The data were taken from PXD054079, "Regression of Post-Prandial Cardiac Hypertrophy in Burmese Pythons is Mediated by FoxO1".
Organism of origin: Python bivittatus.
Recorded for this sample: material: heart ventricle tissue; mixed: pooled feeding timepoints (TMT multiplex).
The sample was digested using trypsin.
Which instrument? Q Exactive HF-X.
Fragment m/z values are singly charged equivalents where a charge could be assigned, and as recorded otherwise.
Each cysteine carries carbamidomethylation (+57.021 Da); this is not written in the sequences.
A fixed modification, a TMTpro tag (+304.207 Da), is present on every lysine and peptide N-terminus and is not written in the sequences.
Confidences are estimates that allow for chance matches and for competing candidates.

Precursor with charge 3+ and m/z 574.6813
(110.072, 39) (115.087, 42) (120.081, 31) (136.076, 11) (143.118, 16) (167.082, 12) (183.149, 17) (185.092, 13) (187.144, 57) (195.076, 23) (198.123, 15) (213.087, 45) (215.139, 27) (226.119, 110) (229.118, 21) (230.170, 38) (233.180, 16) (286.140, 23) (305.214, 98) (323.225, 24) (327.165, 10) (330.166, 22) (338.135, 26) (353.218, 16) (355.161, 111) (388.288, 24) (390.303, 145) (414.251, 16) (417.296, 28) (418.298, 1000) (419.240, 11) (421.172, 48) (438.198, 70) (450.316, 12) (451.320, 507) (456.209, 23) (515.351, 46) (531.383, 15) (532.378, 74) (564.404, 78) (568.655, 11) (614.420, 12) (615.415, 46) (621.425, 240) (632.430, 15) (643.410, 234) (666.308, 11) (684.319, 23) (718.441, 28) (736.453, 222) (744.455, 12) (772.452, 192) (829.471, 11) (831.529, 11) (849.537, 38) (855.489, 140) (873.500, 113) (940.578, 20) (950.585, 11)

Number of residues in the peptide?
The peptide has 10 residues.

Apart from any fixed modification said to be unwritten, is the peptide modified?
No modifications to list.

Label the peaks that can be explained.
187.14 is internal TL-CO, 198.12 is internal PQ-CO, 215.14 is internal TL, 226.12 is internal PQ, 229.12 is internal LD, 286.14 is internal LDG, 305.21 is whole tag, 330.17 is internal TLD, 355.16 is internal PQE, 390.30 is a1, 418.30 is b1, 451.32 is y1, 456.21 is internal PQET, 515.35 is b2, 564.40 is y2, 615.42 is a3, 621.43 is y3, 643.41 is b3, 684.32 is internal PQETLD, 718.44 is y4-H2O, 736.45 is y4, 744.46 is a4, 772.45 is b4, 831.53 is y5-H2O, 849.54 is y5, 855.49 is b5-H2O, 873.50 is b5, 950.59 is y6

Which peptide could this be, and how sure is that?
IPQETLDGLK, confident, 99%

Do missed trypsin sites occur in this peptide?
Missed sites: 0.

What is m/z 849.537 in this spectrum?
m/z 849.537: y5, the last 5 residues (LDGLK), charge 1+.